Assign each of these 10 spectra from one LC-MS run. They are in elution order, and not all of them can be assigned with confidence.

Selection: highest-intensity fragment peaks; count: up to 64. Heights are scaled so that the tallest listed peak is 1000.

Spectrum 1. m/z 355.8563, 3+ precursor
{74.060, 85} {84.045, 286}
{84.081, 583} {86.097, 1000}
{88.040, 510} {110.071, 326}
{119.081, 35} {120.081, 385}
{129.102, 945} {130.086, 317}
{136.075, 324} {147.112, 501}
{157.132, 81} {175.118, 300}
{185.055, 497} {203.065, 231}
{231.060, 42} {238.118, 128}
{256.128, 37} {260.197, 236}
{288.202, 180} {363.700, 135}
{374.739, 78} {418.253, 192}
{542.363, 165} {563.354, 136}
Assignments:
mz,ion
74.06,y1²⁺
84.08,K-NH3 immonium
86.10,L/I immonium
88.04,a1
120.08,F immonium
129.10,y1-H2O
130.09,y1-NH3
147.11,y1
203.07,a2
231.06,b2
260.20,y2
374.74,y7²⁺
418.25,y8²⁺
563.35,y5
Putative peptide: DDSGKGFVLK [0.99]
Elemental formula: C47H76N12O16 | Explained intensity: 68% | Taxon: Pseudomonas putida | Measured neutral mass: 1064.547 Da | Order not fixed by the main ion series: G4-K5, G6-V8

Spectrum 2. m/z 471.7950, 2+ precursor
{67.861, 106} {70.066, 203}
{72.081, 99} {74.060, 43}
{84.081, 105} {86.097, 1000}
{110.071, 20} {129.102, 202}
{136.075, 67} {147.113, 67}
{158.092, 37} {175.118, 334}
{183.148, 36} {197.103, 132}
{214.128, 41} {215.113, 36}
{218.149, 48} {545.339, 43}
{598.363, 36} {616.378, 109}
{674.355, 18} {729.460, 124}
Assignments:
mz,ion
86.10,L/I immonium
158.09,y1-NH3
175.12,y1
197.10,b2-NH3
214.13,b2
215.11,y2-NH3
545.34,y5
598.36,b6
616.38,y6
729.46,y7
Putative peptide: GRIASLIGR [0.50]; else GRIASIIGR [0.50]
The sequence fits with Ile and with Leu.
Measured neutral mass: 941.575 Da

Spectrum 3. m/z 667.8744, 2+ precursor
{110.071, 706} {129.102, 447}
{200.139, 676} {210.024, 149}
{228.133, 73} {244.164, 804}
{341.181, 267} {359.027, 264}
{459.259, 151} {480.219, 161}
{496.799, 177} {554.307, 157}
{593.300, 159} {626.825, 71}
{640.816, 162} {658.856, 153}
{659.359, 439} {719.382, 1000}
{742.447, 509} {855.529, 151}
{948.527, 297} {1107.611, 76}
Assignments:
mz,ion
110.07,H immonium
129.10,y1-H2O
200.14,a2
228.13,b2
244.16,y2
341.18,y3-NH3
459.26,y4
480.22,b4
496.80,y9²⁺
554.31,y10²⁺
593.30,b5
659.36,precursor-NH3²⁺
742.45,y7
855.53,y8
1107.61,y10
Putative peptide: NIDHLAIVTNPK [0.99]
Elemental formula: C59H99N17O18 | Explained intensity: 70% | Taxon: Pseudomonas putida | Measured neutral mass: 1333.734 Da | Order not fixed by the main ion series: N1-I2, A6-V8, T9-N10, P11-K12

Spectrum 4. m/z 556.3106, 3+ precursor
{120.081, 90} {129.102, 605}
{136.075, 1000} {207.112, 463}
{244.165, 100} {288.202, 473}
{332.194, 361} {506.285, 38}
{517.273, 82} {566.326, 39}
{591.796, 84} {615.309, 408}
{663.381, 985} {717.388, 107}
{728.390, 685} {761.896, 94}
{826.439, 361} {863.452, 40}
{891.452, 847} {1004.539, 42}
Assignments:
mz,ion
129.10,y1-H2O
136.08,Y immonium
332.19,y5²⁺
517.27,int. PYKQ
566.33,y4
615.31,b5
663.38,y5
728.39,b6
891.45,b7
1004.54,b8
Putative peptide: TRLEDLYLPYKQK [0.90]
Elemental formula: C77H123N19O22 | Explained intensity: 73% | Taxon: Pseudomonas putida | Measured neutral mass: 1665.910 Da | Order not fixed by the main ion series: T1-D5, Y10-K13

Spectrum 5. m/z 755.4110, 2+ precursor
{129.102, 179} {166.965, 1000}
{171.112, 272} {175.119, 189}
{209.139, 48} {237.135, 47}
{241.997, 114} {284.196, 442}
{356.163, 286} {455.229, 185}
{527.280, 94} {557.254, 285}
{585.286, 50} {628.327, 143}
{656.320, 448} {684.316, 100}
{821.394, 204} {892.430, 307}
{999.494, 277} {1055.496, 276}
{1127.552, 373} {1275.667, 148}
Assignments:
mz,ion
171.11,b2
175.12,y1
284.20,b3
684.32,y5
999.49,y8
1127.55,y9
Putative peptide: VALVQTTLAWHDR [0.99]
Elemental formula: C68H108N20O19 | Explained intensity: 30% | Taxon: Pseudomonas putida | Measured neutral mass: 1508.807 Da | Order not fixed by the main ion series: V1-A2, T6-L8, A9-D12

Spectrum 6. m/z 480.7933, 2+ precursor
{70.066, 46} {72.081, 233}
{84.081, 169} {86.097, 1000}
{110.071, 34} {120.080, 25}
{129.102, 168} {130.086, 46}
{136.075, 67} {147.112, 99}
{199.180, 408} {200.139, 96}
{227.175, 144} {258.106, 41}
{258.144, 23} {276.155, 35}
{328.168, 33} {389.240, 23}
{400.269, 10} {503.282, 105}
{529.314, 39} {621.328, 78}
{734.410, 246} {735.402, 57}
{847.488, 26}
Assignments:
mz,ion
84.08,K-NH3 immonium
86.10,L/I immonium
129.10,y1-H2O
130.09,y1-NH3
147.11,y1
199.18,a2
227.18,b2
258.14,y2-H2O
276.16,y2
389.24,y3
621.33,y5
734.41,y6
847.49,y7
Putative peptide: LLLTMIEK [0.99]
Elemental formula: C44H81N9O12S | Explained intensity: 76% | Taxon: Pseudomonas putida | Measured neutral mass: 959.572 Da | Order not fixed by the main ion series: T4-M5

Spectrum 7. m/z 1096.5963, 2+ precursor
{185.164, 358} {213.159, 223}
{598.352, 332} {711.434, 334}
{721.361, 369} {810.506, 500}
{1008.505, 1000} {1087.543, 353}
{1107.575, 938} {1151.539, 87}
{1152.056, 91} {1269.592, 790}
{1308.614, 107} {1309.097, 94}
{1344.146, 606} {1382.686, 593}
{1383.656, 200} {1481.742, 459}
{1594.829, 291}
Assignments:
mz,ion
185.16,int. LV-CO
213.16,int. LV
598.35,b6
711.43,b7
810.51,b8
1269.59,y12
1382.69,y13
1481.74,y14
1594.83,y15
Putative peptide: AGVKEILVISQDTSAYGVDVK [0.30]; else AGVKELLVISQDTSAYGVDVK [0.30]; else none of these [0.40]
The sequence fits with Ile and with Leu.
Measured neutral mass: 2191.178 Da

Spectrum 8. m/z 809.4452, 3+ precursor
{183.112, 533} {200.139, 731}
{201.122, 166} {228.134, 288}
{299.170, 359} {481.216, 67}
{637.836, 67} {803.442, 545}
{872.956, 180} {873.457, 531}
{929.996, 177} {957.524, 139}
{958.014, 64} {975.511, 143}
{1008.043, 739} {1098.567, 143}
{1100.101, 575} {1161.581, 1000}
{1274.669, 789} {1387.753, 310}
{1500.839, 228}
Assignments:
mz,ion
200.14,a2
228.13,b2
299.17,b3
637.84,y13²⁺
803.44,precursor-H2O³⁺
957.52,y19²⁺
975.51,y10
1008.04,y20²⁺
1100.10,y22²⁺
1161.58,y12
1274.67,y13
1387.75,y14
1500.84,y15
Putative peptide: QVAITDANILILGESGTGKGELAR [0.90]
Elemental formula: C104H180N30O36 | Explained intensity: 76% | Taxon: Pseudomonas putida | Measured neutral mass: 2425.314 Da | Order not fixed by the main ion series: Q1-V2, D6-I9, G13-E14, S15-R24

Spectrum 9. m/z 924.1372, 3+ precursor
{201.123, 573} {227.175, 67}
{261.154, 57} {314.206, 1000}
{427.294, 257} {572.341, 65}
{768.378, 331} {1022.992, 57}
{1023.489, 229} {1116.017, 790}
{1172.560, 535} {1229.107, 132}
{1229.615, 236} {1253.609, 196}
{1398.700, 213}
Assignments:
mz,ion
201.12,b2
227.18,int. LL
261.15,y2
314.21,b3
427.29,b4
572.34,y5
1022.99,y17²⁺
1116.02,y19²⁺
1172.56,y20²⁺
1229.11,y21²⁺
1229.62,y21²⁺ 13C
Putative peptide: SLLLLGEGHC(+57.02)FRDQVLEAC(+57.02)PTLNK [0.45]; else SLLLLGEGHC(+57.02)FRDQVLEAC(+57.02)PTINK [0.45]
The sequence fits with Ile and with Leu.
Measured neutral mass: 2769.390 Da

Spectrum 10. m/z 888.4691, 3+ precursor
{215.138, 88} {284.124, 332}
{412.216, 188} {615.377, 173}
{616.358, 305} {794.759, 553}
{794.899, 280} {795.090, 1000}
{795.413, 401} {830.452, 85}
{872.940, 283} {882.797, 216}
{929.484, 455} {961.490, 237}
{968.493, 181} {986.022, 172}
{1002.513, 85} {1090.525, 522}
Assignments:
mz,ion
284.12,int. PAD
412.22,int. PADK
616.36,y5
794.76,y22³⁺
794.90,y14²⁺
795.09,y22³⁺ 13C
830.45,y7
872.94,y16²⁺
882.80,precursor-NH3³⁺
929.48,y17²⁺
961.49,y8
986.02,y18²⁺
1090.53,y9
Putative peptide: (-17.03)-QVAPADKIIGVAQGNKEMVDVVGWR [0.90]
Elemental formula: C118H191N33O35S | Explained intensity: 83% | Taxon: Pseudomonas putida | Measured neutral mass: 2662.385 Da | Order not fixed by the main ion series: Q1-A3, P4-K7, G10-V11, A12-K16, V19-D20, V21-R25

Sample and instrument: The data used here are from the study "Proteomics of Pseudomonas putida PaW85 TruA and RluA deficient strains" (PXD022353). The sample material stems from Pseudomonas putida KT2440. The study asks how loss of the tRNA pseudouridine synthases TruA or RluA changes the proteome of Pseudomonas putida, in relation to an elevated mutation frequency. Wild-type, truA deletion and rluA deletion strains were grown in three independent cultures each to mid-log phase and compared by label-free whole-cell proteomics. Conditions of this sample: strain: PaW85 (KT2440 isogenic); material: whole cells; genotype: rluA deletion; medium: M9 glucose + casamino acids; time: mid-log phase. Protease for the digest: trypsin. The peptides were measured on LTQ Orbitrap XL.